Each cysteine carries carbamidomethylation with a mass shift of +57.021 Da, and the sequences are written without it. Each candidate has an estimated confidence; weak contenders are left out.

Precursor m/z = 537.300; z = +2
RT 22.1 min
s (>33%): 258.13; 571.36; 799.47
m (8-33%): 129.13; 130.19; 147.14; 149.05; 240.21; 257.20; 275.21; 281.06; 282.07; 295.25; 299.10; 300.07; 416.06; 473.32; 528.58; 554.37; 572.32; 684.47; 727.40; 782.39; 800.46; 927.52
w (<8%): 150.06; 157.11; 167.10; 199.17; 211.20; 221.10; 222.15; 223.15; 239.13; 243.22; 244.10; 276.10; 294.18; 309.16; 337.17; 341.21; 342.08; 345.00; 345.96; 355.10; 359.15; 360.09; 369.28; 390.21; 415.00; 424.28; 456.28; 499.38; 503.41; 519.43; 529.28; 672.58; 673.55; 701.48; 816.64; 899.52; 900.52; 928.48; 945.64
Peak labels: b(7) at 799.47, b(5) at 571.36, y(2)-NH3 at 258.13, a(1) or y(1)-H2O at 129.13, y(1) at 147.14, y(2)-H2O at 257.20, b(6) at 684.47, y(2) at 275.21, b(8) at 927.52, precursor-H2O²⁺ at 528.58, b(7)-NH3 at 782.39, b(5) isotope at 572.32, b(5)-NH3 at 554.37, b(2)-NH3 at 239.13, y(4) at 503.41, a(3) at 341.21, b(8) isotope at 928.48, y(3) at 390.21, b(4) at 456.28, b(3) at 369.28, y(8)-NH3 at 900.52
Assignment: RVLSDLDQK
Confidence: very high, 99%
Intensity explained: 55%; Organism: Homo sapiens; Order not fixed by the main ion series: R1-L3

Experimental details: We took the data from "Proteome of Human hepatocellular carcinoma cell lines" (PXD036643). The sample was obtained from Homo sapiens. Proteomic profiling of nine commonly used hepatocellular carcinoma cell lines, with each cell line's digest fractionated by high-pH reversed-phase chromatography into six fractions and analysed by data-dependent LC-MS/MS. The aim is a proteome overview of the cell lines and a spectral library for DIA quantification. The runs here are the six fractions of one replicate of the HCCLM3 cell line. Cells lysed in T-PER with sonication, FASP trypsin digestion, high-pH reversed-phase tip fractionation into six fractions; nanoLC C18 80-min gradient on Orbitrap Fusion Lumos, DDA with HCD and ion-trap MS2. Sample conditions: run type: fraction series; strain: HCCLM3; material: cultured cells; health: hepatocellular carcinoma; medium: DMEM with 10% fetal bovine serum; extract: whole-cell lysate tryptic peptides, high-pH reversed-phase fractionated; fraction: 2. The sample was digested using trypsin. Fragmentation used: HCD. Fragment m/z values are accurate only to about 0.5.